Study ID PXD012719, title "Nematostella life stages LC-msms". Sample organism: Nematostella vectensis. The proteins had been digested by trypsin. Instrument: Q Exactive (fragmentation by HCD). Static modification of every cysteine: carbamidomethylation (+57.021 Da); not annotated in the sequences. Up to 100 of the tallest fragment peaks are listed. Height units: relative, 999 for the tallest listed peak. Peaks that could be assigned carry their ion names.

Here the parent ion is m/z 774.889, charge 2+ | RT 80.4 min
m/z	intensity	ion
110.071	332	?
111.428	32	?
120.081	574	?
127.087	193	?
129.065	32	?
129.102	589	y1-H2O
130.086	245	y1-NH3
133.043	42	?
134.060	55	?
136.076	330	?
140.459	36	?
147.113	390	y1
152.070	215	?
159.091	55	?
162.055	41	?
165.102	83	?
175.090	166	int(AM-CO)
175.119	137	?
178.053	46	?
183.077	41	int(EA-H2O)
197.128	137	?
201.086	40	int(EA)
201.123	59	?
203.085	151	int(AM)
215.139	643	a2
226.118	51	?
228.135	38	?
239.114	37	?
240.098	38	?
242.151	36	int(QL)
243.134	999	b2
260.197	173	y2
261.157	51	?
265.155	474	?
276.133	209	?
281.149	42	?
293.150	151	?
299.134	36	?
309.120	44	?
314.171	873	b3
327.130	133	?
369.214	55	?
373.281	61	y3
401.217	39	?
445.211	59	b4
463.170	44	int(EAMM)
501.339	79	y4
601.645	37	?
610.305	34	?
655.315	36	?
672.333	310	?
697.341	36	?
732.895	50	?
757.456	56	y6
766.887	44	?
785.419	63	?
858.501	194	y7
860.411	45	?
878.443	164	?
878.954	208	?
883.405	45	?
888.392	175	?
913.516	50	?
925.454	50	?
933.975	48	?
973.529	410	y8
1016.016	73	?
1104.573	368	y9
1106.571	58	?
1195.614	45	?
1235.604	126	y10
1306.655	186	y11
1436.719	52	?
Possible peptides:
1. LEAMMDTQQQLIK | 0.99
Mods: none
Intensity explained: 52%
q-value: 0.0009
Precursor neutral mass: 1547.763 Da
Termini: one end was not made by the enzyme
Stretches of unproven order: L1-E2